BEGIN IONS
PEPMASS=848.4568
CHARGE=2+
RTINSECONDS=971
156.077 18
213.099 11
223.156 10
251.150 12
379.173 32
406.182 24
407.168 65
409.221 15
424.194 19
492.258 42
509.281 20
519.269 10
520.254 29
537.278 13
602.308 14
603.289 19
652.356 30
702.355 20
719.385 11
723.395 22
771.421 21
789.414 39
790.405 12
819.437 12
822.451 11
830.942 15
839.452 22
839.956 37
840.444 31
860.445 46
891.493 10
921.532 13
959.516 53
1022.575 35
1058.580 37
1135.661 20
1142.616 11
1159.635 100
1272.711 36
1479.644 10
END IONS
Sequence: QGTHITVVAHSRPVGH
Probability: 99%
Other contenders: n/a
Chemical formula: C73H118N26O21; Calculated monoisotopic mass: 1694.8965 Da; Precursor error: +1.5 ppm; Intensity explained: 68%; Bond coverage: 10 of 15; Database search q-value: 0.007; Taxon: Mus musculus; Measured neutral mass: 1694.899 Da
Annotated peaks:
156.077	y1
213.099	y2
409.221	y4
652.356	y6
789.414	y7
860.445	y8
959.516	y9
1058.580	y10
1159.635	y11
1272.711	y12
424.194	b4
537.278	b5
1142.616	y11-NH3
406.182	b4-H2O
407.168	b4-NH3
519.269	b5-H2O
520.254	b5-NH3
719.385	b7-H2O
819.437	b8-NH3
509.281	a5
839.452	prec-H2O(2+)
839.956	prec-NH3(2+)
223.156	int. HI-CO
251.150	int. HI

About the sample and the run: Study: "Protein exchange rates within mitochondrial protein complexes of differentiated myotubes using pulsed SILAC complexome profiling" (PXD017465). The sample analysed here came from Mus musculus. Recorded for this sample: strain: C2C12; material: differentiated myotubes, mitochondrial fraction; treatment: pulsed SILAC heavy arginine and lysine; time: 7 hours labelling. Digestion was done with trypsin. Fragmentation was carried out by HCD, with Q Exactive as the instrument.